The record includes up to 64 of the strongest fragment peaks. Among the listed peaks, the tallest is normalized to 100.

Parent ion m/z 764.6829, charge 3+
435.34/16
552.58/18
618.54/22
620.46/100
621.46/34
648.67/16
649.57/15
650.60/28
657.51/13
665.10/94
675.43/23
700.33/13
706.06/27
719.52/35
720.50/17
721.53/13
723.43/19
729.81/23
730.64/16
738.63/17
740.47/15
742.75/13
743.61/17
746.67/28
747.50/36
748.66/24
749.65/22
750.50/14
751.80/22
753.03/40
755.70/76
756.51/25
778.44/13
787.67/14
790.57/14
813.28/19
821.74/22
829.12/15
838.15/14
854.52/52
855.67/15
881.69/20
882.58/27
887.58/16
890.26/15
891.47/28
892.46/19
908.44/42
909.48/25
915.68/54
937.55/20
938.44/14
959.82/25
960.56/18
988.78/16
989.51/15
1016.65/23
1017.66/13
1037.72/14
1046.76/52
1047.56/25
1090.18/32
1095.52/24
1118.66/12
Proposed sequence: ISDFGMSREEEEYTVSDGLK
Probability: 99%
Modifications: none; Molecular formula: C97H150N24O38S; Calculated monoisotopic mass: 2291.0264 Da; Mass error: +0.2 ppm; Share of listed intensity explained: 19%; Bonds covered: 6 of 19; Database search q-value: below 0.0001; Neutral mass: 2291.027 Da; Residues the ladder does not order: D3-F4, G5-E12, V15-K20
Identified fragments:
435.34/16 unassigned
552.58/18 unassigned
618.54/22 y6
620.46/100 unassigned
621.46/34 unassigned
648.67/16 unassigned
649.57/15 unassigned
650.60/28 unassigned
657.51/13 unassigned
665.10/94 unassigned
675.43/23 unassigned
700.33/13 unassigned
706.06/27 b12(2+)
719.52/35 y7
720.50/17 y7+i
721.53/13 unassigned
723.43/19 unassigned
729.81/23 unassigned
730.64/16 unassigned
738.63/17 unassigned
740.47/15 unassigned
742.75/13 unassigned
743.61/17 unassigned
746.67/28 unassigned
747.50/36 unassigned
748.66/24 unassigned
749.65/22 unassigned
750.50/14 unassigned
751.80/22 unassigned
753.03/40 unassigned
755.70/76 unassigned
756.51/25 unassigned
778.44/13 unassigned
787.67/14 b13(2+)
790.57/14 unassigned
813.28/19 unassigned
821.74/22 unassigned
829.12/15 unassigned
838.15/14 b14(2+)
854.52/52 unassigned
855.67/15 unassigned
881.69/20 unassigned
882.58/27 y8
887.58/16 unassigned
890.26/15 unassigned
891.47/28 unassigned
892.46/19 unassigned
908.44/42 unassigned
909.48/25 unassigned
915.68/54 y16(2+)
937.55/20 unassigned
938.44/14 unassigned
959.82/25 unassigned
960.56/18 unassigned
988.78/16 b17(2+) or y17(2+)
989.51/15 unassigned
1016.65/23 unassigned
1017.66/13 unassigned
1037.72/14 unassigned
1046.76/52 y18(2+)
1047.56/25 unassigned
1090.18/32 y19(2+)
1095.52/24 unassigned
1118.66/12 unassigned

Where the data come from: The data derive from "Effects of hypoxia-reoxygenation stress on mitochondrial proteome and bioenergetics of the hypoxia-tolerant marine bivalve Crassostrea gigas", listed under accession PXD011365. The origin of the sample is Magallana gigas. The sample: material: gill mitochondria; extract: phosphoprotein-enriched mitochondrial proteins. Proteins were cut into peptides with trypsin. MS2 resolution: low (0.5 m/z tolerance).